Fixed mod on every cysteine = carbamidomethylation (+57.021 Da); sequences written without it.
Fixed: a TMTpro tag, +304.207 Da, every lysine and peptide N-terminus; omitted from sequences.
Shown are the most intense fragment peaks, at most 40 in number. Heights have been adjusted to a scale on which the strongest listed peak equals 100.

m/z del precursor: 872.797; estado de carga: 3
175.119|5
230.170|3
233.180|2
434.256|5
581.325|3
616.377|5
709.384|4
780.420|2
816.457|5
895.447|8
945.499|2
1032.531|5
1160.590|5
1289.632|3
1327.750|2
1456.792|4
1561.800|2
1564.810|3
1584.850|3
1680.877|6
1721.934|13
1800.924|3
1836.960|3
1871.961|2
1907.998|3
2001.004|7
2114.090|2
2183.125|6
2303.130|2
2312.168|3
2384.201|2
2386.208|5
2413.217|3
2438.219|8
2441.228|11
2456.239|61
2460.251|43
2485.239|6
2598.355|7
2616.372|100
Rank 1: EFQADKEQSEAELQTVR - 99%
Matched intensity: 55%; Backbone bonds with an ion: 14 of 16; Observed mass: 2615.369 Da; Order not fixed by the main ion series: Q14-V16
Assigned peaks: {"175.12": "y1", "434.26": "b1", "581.33": "b2", "616.38": "y5", "709.38": "b3", "780.42": "b4", "816.46": "y7", "895.45": "b5", "945.50": "y8", "1032.53": "y9", "1160.59": "y10", "1289.63": "y11", "1327.75": "b6", "1456.79": "b7", "1584.85": "b8", "1721.93": "y12", "1800.92": "b10", "1836.96": "y13", "1871.96": "b11", "1908.00": "y14", "2001.00": "b12", "2114.09": "b13", "2183.13": "y16", "2616.37": "precursor"}

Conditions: The material is from Rattus norvegicus. Sample details: material: hippocampus; time: aged (70 weeks old at start); tmt mix: ethanol gavage and water gavage rats; fraction: 15. Digestion enzyme: trypsin. What were the spectra measured on? Q Exactive HF.